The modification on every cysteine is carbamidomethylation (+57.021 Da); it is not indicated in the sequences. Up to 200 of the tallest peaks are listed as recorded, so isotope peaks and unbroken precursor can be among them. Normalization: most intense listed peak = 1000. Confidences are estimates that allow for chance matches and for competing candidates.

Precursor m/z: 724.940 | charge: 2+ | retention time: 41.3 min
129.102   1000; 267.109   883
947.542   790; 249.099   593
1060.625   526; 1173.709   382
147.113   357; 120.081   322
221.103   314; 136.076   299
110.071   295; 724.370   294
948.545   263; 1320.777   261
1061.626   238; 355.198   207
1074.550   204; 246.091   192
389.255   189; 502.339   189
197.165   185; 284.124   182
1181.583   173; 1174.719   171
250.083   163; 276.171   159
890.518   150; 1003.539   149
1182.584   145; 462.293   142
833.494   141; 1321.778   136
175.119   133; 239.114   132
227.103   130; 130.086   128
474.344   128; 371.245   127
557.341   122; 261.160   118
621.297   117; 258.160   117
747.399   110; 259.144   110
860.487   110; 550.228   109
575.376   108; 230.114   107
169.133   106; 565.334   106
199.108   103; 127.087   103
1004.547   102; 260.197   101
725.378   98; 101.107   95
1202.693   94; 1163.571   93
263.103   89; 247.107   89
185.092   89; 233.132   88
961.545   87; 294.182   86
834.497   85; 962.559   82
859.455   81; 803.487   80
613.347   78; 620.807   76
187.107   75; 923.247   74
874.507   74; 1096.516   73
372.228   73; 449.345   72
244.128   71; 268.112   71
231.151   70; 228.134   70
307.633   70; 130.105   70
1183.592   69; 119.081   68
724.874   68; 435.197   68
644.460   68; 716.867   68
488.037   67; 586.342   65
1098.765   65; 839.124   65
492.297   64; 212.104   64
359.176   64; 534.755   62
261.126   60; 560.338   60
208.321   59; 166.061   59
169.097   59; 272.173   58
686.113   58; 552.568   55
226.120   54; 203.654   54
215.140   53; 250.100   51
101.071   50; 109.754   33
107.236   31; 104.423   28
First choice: KFLLGSVELTTLK, confident, 99%
Share of listed intensity explained: 41%
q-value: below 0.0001
Fragment annotation: 101.107 [a(1)], 120.081 [Imm-F], 129.102 [y(1)-H2O], 130.086 [y(1)-NH3], 130.105 [y(1)-H2O isotope], 147.113 [y(1)], 226.120 [int. GSV-H2O], 244.128 [int. GSV], 258.160 [b(2)-H2O], 259.144 [b(2)-NH3], 260.197 [y(2)], 276.171 [b(2)], 371.245 [b(3)-H2O], 372.228 [b(3)-NH3], 389.255 [b(3)], 462.293 [y(4)], 474.344 [a(4)], 502.339 [b(4)], 575.376 [y(5)], 586.342 [b(11)-H2O^2+], 803.487 [y(7)], 874.507 [b(8)], 890.518 [y(8)], 947.542 [y(9)], 948.545 [y(9) isotope], 1060.625 [y(10)], 1061.626 [y(10) isotope], 1173.709 [y(11)], 1174.719 [y(11) isotope], 1320.777 [y(12)], 1321.778 [y(12) isotope]

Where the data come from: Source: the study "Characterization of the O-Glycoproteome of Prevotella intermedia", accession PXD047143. The specimen is from Prevotella intermedia ATCC 25611 = DSM 20706. Sample details: strain: ATCC 25611. The protease here was trypsin. Which instrument? Orbitrap Fusion Lumos.